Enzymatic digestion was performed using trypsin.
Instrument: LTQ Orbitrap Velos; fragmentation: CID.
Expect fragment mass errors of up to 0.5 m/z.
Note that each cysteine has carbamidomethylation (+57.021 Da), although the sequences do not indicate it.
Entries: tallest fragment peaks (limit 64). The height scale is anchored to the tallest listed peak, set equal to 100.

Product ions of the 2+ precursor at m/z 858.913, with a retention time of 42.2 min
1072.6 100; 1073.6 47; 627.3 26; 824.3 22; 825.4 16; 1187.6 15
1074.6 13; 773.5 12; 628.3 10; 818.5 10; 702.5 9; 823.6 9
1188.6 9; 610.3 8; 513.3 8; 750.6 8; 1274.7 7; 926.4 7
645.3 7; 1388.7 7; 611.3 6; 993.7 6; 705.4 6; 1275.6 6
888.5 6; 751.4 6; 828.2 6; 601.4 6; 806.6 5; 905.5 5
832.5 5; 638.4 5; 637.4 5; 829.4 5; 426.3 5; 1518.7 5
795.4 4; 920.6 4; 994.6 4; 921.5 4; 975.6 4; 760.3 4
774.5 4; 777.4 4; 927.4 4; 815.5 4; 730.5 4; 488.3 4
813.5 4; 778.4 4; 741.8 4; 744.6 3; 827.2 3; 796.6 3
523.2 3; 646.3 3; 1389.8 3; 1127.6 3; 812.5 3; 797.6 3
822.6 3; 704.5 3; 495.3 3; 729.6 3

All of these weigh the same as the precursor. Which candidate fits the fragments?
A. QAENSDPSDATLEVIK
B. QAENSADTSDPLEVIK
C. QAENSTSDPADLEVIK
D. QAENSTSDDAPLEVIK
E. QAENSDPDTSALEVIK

A - QAENSDPSDATLEVIK. Ion types: b and y; matched: 13 for A, 7 for B, 6 for C, 6 for D and 9 for E.

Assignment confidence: 99%
Annotated peaks: {"y10": 1072.6, "y10 iso1": 1073.6, "b6-H2O": 627.3, "y11": 1187.6, "y7": 773.5, "y6": 702.5, "y11 iso1": 1188.6, "b5-NH3": 513.3, "y12": 1274.7, "b9-H2O": 926.4, "b6": 645.3, "y13": 1388.7, "y12 iso1": 1275.6, "y8": 888.5, "y5": 601.4, "b8": 829.4, "b4-NH3": 426.3, "y9": 975.6, "y7 iso1": 774.5, "y4": 488.3, "b6 iso1": 646.3, "y13 iso1": 1389.8}